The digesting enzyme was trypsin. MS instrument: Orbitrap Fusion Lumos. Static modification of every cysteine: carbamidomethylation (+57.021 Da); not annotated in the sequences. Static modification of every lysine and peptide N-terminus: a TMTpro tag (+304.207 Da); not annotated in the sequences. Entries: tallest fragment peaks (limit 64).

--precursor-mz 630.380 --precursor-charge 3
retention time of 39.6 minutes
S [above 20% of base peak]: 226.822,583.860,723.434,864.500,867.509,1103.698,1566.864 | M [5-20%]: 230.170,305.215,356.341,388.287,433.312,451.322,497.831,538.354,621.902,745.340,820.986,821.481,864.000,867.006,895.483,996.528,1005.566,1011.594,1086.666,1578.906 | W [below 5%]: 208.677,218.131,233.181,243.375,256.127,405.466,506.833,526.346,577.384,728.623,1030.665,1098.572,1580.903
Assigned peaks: 451.32: y1 | 538.35: y2 | 723.43: y5 | 895.48: y7 | 996.53: y8 | 497.83: b4²⁺ | 526.35: b5²⁺ | 583.86: b6²⁺ | 433.31: y1-H2O | 305.22: cleaved tag
Assignment: KGVTGN[Deamidated]GGASK, 99%
Chemical formula: C63[13C]21H144N16[15N]6O25
Monoisotopic mass: 1888.1200 Da
Share of listed intensity explained: 20%
Backbone bonds with an ion: 6 of 10
Taxon: Bdellovibrio bacteriovorus
Measured neutral mass: 1888.118 Da